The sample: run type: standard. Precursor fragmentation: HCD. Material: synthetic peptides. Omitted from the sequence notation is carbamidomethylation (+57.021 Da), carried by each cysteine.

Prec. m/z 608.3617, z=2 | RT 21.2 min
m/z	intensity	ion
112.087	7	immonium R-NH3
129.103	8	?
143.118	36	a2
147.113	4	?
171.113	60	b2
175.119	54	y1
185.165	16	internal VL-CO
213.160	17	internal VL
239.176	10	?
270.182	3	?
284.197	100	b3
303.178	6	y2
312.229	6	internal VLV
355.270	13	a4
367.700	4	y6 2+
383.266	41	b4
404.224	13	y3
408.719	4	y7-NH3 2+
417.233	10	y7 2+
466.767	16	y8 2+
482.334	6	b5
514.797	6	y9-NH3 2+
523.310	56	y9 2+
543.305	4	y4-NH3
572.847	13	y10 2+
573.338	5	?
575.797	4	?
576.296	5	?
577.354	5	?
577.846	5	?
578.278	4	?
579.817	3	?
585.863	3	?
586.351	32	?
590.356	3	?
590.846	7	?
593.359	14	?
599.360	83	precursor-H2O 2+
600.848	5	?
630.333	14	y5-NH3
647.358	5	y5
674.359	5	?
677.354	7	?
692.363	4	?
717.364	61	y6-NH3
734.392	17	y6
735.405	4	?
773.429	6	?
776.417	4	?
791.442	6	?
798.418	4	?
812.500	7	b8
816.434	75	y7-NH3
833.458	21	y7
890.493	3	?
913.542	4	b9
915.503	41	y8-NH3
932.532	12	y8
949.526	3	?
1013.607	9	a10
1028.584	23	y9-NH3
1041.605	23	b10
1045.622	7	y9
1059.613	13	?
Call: AVLVVSSRTQR, 0.99
Modified residues: none | Intensity explained: 83% | Cleavages seen: 9 of 10 | Precursor neutral mass: 1214.709 Da